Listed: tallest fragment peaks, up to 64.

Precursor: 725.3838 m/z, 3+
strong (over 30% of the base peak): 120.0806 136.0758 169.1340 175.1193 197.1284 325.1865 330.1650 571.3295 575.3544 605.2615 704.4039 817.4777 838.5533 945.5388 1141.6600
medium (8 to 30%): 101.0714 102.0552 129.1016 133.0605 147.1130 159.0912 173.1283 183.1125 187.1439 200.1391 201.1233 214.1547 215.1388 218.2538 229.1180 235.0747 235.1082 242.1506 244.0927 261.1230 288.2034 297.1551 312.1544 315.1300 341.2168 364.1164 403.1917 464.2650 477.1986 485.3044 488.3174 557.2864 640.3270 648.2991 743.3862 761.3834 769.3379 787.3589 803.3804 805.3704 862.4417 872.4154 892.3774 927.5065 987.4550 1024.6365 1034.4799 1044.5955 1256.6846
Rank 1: M(ox)SELQVTLDPVQLESSLLR
Confidence: 99%
Modified residues: oxidation on M1 | Monoisotopic mass: 2173.1300 Da | Error: -0.2 ppm | Source protein: Microtubule-actin cross-linking factor 1, isoforms 1/2/3/4 (Macf1, Q9QXZ0)
Peak labels:
y8 945.5388
y7 817.4777
y6 704.4039
internal PV-CO 169.1340
y10 1141.6600
internal PVQ 325.1865
y5 575.3544
internal SEL 330.1650
y1 175.1193
b5 605.2615
y10^2+ 571.3295
internal PV 197.1284
b2 235.0747
immonium Q 101.0714
internal VT-CO 173.1283
b3 364.1164
internal LD 229.1180
internal VT 201.1233
internal TL-CO 187.1439
internal LQ-CO 214.1547
internal LQ 242.1506
internal TL 215.1388
immonium E 102.0552
internal DPV 312.1544
y9 1044.5955
y8-H2O^2+ 464.2650
b7-H2O 787.3589
y2 288.2034
internal VT-H2O 183.1125
y11 1256.6846
y4 488.3174
b7 805.3704
b6-CH4SO 640.3270
b4 477.1986
internal LQV 341.2168

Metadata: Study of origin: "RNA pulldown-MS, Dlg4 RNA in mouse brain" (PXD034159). Organism of origin: Mus musculus. Recorded for this sample: material: brain lysate; extract: RNA pulldown eluate (biotin elution). Proteins were proteolysed with trypsin. Mass spectrometer used: Q Exactive HF.